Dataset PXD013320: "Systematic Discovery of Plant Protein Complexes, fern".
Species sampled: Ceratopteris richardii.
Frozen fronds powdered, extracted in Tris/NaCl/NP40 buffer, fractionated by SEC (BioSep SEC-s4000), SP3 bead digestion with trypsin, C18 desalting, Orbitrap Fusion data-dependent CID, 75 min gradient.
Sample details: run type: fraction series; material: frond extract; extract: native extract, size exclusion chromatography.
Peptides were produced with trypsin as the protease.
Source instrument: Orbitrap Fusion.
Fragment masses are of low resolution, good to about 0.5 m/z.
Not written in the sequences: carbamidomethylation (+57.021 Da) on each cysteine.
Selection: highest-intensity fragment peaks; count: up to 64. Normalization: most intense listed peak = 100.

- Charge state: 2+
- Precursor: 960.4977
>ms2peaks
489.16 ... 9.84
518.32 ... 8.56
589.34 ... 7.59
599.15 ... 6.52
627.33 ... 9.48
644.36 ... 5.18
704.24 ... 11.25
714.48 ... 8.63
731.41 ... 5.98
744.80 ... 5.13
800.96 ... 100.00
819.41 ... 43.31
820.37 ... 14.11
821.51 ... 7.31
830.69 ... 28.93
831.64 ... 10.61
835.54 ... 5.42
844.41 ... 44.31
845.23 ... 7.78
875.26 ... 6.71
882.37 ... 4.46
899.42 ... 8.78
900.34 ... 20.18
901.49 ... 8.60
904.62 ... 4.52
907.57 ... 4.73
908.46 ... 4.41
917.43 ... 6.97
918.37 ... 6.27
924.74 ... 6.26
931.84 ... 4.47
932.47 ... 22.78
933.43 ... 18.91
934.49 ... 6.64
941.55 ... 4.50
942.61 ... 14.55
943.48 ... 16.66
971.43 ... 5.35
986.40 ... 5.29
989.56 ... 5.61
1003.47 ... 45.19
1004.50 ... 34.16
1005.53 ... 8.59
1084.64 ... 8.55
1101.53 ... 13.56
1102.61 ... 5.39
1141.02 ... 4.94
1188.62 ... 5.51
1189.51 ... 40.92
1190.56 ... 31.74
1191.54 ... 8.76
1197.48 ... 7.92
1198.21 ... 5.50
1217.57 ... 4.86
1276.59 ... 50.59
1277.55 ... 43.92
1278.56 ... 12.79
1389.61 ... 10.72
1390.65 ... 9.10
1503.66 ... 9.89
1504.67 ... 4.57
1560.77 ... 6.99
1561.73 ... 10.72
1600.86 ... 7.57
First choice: LFVGNLSWAIDDATLER
How sure: 99%
Modifications: none; Elemental formula: C87H134N22O27; Monoisotopic mass: 1918.9789 Da; Bond coverage: 11 of 16; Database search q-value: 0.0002; From protein: RRM domain-containing protein (KP509_38G067800, A0A8T2Q5J2); Observed mass: 1918.981 Da; Stretches of unproven order: L1-F2, G4-N5, T14-R17
Fragment annotation: y11 at 1276.59 | y9 at 1003.47 | y11 isotope at 1277.55 | y7 at 819.41 | y10 at 1189.51 | y9 isotope at 1004.50 | y10 isotope at 1190.56 | y15²⁺ at 830.69 | y8 at 932.47 | b8-NH3 at 900.34 | y7 isotope at 820.37 | b10 at 1101.53 | y6 at 704.24 | y12 at 1389.61 | y13 or b14 at 1503.66 | b6-NH3 at 627.33 | y12 isotope at 1390.65 | b8-H2O at 899.42 | b8-NH3 isotope at 901.49 | y4 at 518.32 | y5 at 589.34 | y14 at 1560.77 | b8 at 917.43 | b7 at 731.41 | a11 at 1188.62 | b10 isotope at 1102.61 | b9-NH3 at 971.43 | y9-NH3 at 986.40 | b6 at 644.36